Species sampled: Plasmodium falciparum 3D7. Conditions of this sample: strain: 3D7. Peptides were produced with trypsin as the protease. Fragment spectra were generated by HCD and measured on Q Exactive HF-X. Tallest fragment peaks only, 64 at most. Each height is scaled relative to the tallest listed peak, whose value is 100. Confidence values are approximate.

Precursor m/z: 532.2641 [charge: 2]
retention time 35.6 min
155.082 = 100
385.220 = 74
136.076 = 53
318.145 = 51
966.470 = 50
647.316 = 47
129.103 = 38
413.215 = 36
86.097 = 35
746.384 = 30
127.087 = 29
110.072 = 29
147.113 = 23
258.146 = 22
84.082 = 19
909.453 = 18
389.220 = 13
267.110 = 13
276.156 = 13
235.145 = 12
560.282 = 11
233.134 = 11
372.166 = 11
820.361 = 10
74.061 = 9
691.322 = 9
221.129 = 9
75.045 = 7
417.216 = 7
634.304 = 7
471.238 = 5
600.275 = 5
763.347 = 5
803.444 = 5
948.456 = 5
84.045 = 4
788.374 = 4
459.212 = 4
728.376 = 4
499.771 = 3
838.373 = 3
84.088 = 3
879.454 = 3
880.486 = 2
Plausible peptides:
1. PGYVSFHEK - high, 99%
Modified residues: none | Calculated monoisotopic mass: 1062.5134 Da | Mass error: +0.2 ppm | Protein match: DNA/RNA-binding protein ALBA4 (ALBA4, A0A5K1K8Y8) | Position in protein: 115-123 | Organism: Plasmodium falciparum | Measured neutral mass: 1062.514 Da
Identified fragments:
- y1, 147.113
- y2, 276.156
- y3, 413.215
- y4, 560.282
- y5, 647.316
- y6, 746.384
- y7, 909.453
- y8, 966.470
- b2, 155.082
- b3, 318.145
- b4, 417.216
- b7, 788.374
- b8^2, 459.212
- y1-H2O, 129.103
- y2-H2O, 258.146
- y6-H2O, 728.376
- y8-H2O, 948.456
- a2, 127.087
- a4, 389.220
- internal HE, 267.110
- internal SFH, 372.166
- internal VSFH, 471.238
- imm. E-H2O, 84.045
- imm. K-NH3, 84.082
- imm. H, 110.072
- imm. Y, 136.076